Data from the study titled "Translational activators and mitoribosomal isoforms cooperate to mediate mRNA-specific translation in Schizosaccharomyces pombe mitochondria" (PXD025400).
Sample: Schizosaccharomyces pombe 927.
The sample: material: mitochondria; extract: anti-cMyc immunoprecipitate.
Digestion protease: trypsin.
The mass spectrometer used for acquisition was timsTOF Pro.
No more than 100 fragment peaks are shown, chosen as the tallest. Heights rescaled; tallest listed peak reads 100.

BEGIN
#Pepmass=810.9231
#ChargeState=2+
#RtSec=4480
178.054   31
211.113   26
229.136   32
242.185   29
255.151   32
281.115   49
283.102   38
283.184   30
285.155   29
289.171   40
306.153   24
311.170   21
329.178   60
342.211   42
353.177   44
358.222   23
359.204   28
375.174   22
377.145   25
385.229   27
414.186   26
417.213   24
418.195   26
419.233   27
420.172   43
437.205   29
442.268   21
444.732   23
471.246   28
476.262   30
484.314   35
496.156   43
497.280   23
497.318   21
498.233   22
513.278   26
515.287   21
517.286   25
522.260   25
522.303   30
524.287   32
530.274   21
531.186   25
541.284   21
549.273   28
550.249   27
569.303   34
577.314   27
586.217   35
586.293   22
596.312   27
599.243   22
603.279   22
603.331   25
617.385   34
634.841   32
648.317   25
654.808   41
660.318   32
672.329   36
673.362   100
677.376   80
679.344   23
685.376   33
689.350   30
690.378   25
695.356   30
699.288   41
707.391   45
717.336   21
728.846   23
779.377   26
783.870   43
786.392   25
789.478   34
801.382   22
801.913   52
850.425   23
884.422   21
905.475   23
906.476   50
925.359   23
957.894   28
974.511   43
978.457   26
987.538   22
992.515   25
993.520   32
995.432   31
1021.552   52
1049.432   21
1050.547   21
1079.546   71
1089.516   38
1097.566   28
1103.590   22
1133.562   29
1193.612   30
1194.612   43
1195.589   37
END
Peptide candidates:
1) LNTVNSSLDFLQNR (0.99)
Chemical formula: C69H113N21O24; Mass error: +3.0 ppm; Bond coverage: 7 of 13; From protein: Peroxisomal membrane protein PEX16 (pex16, O94516); Residues: 194-207; Taxon: Schizosaccharomyces pombe; Residues whose order the peaks leave open: L1-T3, L8-D9, F10-L11, Q12-R14
Peak identities: 677.376 y5 | 1079.546 y9 | 329.178 b3 | 801.913 precursor-H2O²⁺ | 974.511 y8-H2O | 1194.612 y10 iso1 | 524.287 b5-H2O | 1193.612 y10 | 513.278 y4-NH3 | 992.515 y8 | 417.213 y3 | 444.732 y7-NH3²⁺ | 905.475 y7 | 311.170 b3-H2O